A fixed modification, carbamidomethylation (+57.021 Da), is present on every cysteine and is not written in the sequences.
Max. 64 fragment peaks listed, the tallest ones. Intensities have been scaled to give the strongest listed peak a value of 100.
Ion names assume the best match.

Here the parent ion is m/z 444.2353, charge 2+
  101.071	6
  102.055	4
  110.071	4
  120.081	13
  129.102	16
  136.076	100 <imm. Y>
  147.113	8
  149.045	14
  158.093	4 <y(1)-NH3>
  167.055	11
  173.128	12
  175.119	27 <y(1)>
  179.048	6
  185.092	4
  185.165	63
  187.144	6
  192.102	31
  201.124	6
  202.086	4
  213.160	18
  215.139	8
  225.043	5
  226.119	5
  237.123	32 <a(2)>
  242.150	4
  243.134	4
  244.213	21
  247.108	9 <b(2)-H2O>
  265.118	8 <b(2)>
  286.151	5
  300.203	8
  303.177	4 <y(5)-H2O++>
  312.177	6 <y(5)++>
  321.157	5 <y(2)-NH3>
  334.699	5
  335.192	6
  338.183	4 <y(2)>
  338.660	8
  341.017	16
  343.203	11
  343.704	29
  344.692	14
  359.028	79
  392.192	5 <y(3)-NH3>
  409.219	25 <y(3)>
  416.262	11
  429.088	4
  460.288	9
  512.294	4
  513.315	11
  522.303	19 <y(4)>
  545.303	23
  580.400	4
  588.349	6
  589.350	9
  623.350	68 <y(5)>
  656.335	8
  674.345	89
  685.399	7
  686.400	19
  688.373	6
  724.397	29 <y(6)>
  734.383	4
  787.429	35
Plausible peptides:
* YTTLAYR, firm, 99%
Chemical formula: C41H62N10O12 | Theoretical neutral mass: 886.4549 Da | Bonds covered: 6 of 6 | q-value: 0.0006 | Protein: non-specific serine/threonine protein kinase (EHI_127410, C4LX12) | Protein's organism: Entamoeba histolytica | Observed mass: 886.456 Da | Order not shown by the fragments: none

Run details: Organism: Entamoeba histolytica HM-1:IMSS. Enzyme used for proteolysis: trypsin. These spectra were measured on Orbitrap Fusion Lumos.